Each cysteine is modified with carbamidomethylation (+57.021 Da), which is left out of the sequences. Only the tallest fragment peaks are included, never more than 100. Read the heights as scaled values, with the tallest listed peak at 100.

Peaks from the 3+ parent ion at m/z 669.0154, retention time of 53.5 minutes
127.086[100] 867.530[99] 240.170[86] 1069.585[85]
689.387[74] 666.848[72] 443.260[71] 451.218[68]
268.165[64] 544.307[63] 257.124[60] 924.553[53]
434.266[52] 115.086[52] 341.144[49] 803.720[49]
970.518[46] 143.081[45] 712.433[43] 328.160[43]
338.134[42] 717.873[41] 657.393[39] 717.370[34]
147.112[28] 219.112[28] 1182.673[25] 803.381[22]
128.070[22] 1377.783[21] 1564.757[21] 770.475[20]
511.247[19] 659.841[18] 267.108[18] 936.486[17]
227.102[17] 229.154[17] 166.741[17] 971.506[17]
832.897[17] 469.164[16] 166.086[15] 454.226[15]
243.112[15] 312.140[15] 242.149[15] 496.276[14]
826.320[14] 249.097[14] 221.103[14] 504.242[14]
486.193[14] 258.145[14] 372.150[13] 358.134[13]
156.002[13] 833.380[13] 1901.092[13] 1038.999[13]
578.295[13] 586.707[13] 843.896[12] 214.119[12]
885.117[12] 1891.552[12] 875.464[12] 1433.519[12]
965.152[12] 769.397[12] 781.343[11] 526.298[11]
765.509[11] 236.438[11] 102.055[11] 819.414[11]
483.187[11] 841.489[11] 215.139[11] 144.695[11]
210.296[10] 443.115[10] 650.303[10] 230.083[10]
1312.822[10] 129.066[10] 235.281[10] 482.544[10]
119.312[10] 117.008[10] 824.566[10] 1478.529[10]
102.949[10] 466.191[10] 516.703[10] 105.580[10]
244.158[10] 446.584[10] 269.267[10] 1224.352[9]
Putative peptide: (carb)-VNAGDQPGADLGPLITPQAK - 99%
Protein match: Methylmalonate-semialdehyde/malonate-semialdehyde dehydrogenase [acylating], mitochondrial (ALDH6A1, Q02252)
Residues: 345-364
Order taken from the database: G4-Q6, P7-L11, P17-A19
Peaks accounted for: 115.09 a1; 143.08 b1; 147.11 y1; 257.12 b2; 268.17 int LGP; 328.16 b3; 341.14 int DQP; 358.13 int NAGD; 372.15 int AGDQ; 434.27 y8²⁺; 443.26 y4; 454.23 int PGADL; 483.19 b5-NH3; 511.25 int PGADLG; 526.30 y5-H2O; 544.31 y5; 657.39 y6; 689.39 y14²⁺; 770.48 y7; 867.53 y8; 924.55 y9; 1377.78 y14

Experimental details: Taxon: Homo sapiens. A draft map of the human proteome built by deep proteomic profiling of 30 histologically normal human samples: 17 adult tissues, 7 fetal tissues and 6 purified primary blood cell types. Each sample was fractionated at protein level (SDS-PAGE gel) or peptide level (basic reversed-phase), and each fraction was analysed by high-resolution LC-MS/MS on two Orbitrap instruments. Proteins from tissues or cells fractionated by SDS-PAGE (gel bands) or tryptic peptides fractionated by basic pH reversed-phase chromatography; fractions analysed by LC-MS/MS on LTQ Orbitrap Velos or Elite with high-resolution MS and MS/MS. Experimental condition: clinical group: histologically normal; time: adult; material: liver; extract: basic reversed-phase peptide fractionation; method: basic reversed-phase fractionation, LTQ Orbitrap Velos; fraction: 11. Enzymatic digestion was performed using trypsin. The fragmentation method was HCD.